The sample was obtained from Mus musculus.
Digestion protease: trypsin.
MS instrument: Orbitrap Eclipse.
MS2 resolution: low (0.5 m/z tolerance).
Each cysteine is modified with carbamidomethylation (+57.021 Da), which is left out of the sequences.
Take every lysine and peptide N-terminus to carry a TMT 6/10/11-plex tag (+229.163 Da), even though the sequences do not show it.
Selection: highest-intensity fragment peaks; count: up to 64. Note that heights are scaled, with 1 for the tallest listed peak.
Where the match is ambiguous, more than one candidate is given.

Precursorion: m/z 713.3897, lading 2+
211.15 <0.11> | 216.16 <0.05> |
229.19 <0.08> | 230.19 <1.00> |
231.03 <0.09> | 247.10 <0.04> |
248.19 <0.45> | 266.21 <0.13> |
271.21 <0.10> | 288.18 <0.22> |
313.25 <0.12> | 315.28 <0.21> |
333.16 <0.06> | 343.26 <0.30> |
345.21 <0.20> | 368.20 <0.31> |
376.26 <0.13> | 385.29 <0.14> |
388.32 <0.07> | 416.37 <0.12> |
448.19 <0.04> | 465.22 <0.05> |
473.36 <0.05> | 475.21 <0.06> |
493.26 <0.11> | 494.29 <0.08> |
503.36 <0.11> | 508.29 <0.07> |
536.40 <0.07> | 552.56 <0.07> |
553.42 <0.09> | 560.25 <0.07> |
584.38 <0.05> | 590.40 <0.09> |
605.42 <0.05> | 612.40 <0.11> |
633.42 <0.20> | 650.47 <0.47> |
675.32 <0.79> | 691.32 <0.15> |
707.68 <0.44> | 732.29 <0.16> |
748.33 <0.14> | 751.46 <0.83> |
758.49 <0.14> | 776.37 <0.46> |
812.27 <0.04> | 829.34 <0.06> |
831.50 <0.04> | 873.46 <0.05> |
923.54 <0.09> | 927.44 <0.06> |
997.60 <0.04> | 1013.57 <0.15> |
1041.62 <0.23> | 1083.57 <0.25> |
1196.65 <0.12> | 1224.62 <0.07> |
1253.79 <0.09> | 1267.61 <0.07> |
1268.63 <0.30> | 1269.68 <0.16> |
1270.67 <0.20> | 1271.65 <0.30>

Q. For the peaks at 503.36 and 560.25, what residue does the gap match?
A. The two peaks differ by 56.89; this matches glycine (G), residue mass 57.02.

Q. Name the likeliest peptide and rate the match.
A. LCGDTPPAPIR (very strong)

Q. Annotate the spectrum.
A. y2-NH3 (271.21), y2 (288.18), a1 (315.28), b1 (343.26), y3-NH3 (368.20), y7^2 (376.26), y3 (385.29), a2 (475.21), b2 (503.36), y5-NH3 (536.40), y5 (553.42), b3 (560.25), y6-NH3 (633.42), y6 (650.47), b4 (675.32), y7 (751.46), b5 (776.37), b6 (873.46), y9 (923.54), a8 (1013.57), b8 (1041.62), y10 (1083.57)

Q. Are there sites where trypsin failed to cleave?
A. There are none.

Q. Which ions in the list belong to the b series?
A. b1, b2, b3, b4, b5, b6 and b8.

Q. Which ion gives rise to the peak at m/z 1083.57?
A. Peak m/z 1083.57 -> y10: the last 10 residues (CGDTPPAPIR), charge 1+.

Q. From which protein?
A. Cubilin (Cubn, Q9JLB4), residues 1239 to 1249.